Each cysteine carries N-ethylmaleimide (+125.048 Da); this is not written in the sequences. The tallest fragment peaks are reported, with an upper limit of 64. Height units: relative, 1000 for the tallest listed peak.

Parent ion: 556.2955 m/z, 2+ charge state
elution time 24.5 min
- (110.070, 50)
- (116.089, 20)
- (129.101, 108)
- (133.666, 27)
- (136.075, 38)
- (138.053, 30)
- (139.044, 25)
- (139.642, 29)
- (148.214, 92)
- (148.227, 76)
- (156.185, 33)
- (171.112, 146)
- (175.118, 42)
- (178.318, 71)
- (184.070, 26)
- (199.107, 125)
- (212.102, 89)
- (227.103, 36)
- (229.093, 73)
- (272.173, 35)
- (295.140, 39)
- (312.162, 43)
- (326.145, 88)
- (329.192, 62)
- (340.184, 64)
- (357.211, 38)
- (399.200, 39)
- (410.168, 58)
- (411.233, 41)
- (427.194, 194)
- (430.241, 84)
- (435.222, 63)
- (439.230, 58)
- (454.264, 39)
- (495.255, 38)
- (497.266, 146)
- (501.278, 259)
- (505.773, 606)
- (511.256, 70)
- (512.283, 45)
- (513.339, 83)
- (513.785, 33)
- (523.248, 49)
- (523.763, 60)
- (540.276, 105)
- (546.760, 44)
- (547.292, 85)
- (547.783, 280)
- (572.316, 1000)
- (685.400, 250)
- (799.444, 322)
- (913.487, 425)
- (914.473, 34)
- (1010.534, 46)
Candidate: TPNNIAATGPR [high]
Precursor error: -1.5 ppm; Share of listed intensity explained: 77%; Cleavages seen: 10 of 10; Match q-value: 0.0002; Order taken from the database: none
Peak labels: 175.118 [y1] | 272.173 [y2] | 329.192 [y3] | 430.241 [y4] | 501.278 [y5] | 572.316 [y6] | 685.400 [y7] | 799.444 [y8] | 913.487 [y9] | 1010.534 [y10] | 505.773 [y10++] | 199.107 [b2] | 427.194 [b4] | 540.276 [b5] | 295.140 [b3-H2O] | 410.168 [b4-NH3] | 523.248 [b5-NH3] | 171.112 [a2] | 399.200 [a4] | 512.283 [a5] | 547.292 [parent-H2O++] | 547.783 [parent-NH3++] | 212.102 [internal-PN] | 229.093 [internal-NN] | 326.145 [internal-PNN] | 357.211 [internal-IAAT] | 439.230 [internal-PNNI]

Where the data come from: Organisms in this study: Yarrowia lipolytica and Rhodotorula toruloides. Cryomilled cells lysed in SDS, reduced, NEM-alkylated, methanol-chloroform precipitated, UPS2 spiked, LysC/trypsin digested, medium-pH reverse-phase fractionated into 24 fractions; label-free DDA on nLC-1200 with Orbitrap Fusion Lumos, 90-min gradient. The enzyme used for digestion was trypsin. The technique used to fragment the peptides was HCD.